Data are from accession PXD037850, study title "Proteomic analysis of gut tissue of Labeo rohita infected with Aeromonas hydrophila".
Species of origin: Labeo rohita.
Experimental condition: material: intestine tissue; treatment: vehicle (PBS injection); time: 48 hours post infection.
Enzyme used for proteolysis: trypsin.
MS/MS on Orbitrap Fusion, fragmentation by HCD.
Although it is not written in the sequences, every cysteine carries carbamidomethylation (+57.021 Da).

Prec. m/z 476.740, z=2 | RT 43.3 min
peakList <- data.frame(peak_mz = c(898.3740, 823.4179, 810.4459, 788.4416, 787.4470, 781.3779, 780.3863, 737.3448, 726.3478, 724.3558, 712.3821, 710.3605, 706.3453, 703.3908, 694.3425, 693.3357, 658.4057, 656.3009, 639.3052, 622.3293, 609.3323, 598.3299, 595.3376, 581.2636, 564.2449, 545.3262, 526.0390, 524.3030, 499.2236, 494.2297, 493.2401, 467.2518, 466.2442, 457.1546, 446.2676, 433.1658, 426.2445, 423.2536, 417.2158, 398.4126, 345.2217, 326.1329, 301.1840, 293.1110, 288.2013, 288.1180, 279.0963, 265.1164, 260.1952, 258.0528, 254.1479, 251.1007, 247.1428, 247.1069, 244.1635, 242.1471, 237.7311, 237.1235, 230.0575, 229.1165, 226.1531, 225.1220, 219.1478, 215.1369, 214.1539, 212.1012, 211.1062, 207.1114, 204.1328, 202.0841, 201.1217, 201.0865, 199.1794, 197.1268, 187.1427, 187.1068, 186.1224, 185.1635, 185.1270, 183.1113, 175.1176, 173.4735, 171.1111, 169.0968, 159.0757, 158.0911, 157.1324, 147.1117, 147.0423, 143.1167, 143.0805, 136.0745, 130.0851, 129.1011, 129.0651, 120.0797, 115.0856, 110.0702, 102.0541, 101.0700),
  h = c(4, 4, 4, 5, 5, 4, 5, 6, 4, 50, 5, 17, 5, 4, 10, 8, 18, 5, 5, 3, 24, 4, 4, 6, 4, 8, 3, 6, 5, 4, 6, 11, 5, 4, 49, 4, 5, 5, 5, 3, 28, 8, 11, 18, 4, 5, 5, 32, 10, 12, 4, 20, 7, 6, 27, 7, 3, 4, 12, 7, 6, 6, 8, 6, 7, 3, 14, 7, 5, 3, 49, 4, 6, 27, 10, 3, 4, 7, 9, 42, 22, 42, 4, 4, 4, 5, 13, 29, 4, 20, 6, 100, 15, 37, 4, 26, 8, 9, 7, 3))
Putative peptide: EVDYTGLR (near certain, 99%)
PTMs: none
Molecular formula: C41H65N11O15
Explained intensity: 33%
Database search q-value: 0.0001
Observed mass: 951.465 Da
Residues whose order the peaks leave open: none
Peak identities:
* 136.0745 = immonium Y
* 724.3558 = y6+
* 446.2676 = y4+
* 201.1217 = a2+
* 345.2217 = y3+
* 609.3323 = y5+
* 175.1176 = y1+
* 211.1062 = b2-H2O+
* 326.1329 = b3-H2O+
* 229.1165 = b2+
* 102.0541 = a1+
* 706.3453 = y6-H2O+
* 158.0911 = y1-NH3+
* 823.4179 = y7+
* 288.2013 = y2+